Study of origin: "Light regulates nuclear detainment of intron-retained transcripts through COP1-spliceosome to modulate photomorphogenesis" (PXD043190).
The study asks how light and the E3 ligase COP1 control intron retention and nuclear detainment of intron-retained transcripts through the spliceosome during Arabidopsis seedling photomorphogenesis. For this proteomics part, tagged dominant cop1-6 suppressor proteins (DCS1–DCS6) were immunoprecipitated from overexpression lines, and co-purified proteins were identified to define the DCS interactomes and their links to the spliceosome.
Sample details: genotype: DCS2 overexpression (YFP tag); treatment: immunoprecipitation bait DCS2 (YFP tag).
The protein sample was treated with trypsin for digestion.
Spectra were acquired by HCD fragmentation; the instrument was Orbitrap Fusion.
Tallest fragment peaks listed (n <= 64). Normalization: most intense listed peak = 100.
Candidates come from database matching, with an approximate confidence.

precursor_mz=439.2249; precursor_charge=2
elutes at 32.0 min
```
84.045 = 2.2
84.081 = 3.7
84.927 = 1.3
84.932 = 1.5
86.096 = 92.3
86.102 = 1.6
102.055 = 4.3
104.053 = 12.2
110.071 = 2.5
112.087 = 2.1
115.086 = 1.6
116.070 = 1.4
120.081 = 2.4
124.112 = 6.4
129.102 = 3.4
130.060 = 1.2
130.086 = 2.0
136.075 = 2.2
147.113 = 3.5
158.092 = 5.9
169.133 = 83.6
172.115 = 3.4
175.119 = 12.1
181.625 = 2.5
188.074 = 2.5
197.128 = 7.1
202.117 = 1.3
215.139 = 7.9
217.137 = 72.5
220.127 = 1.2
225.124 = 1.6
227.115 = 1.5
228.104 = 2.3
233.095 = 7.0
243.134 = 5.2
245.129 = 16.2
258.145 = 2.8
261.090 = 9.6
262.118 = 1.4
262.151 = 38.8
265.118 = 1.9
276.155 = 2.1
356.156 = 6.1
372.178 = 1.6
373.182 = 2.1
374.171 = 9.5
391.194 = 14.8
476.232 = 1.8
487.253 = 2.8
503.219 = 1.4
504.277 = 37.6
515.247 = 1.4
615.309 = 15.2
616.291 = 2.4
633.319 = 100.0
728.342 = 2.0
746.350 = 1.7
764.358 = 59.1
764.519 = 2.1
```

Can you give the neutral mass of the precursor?
Multiplying (m/z − 1.00728) by 2 gives a neutral mass of 876.435 Da.

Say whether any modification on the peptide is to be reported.
The answer is no.

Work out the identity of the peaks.
175.12  y1 +R
262.15  y2 +S
391.19  y3 +E
504.28  y4 +I
633.32  y5 +E
764.36  y6 +M
245.13  b2 +IM
374.17  b3 +E
487.25  b4 +I
616.29  b5 +E
158.09  y1-NH3
373.18  y3-H2O
615.31  y5-H2O
746.35  y6-H2O
217.14  a2
215.14  internal EI-CO
225.12  internal EI-H2O
233.10  internal ME-CO
243.13  internal EI
261.09  internal ME
372.18  internal EIE
503.22  internal MEIE
84.05  immonium E-H2O
86.10  immonium L/I
102.06  immonium E
104.05  immonium M
112.09  immonium R-NH3

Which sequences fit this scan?
IMEIESR
Chance of being right: 0.99

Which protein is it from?
Magnesium-chelatase subunit ChlH, chloroplastic (CHLH, Q9FNB0), residues 800 to 806; number of other genes with the same peptide: 1.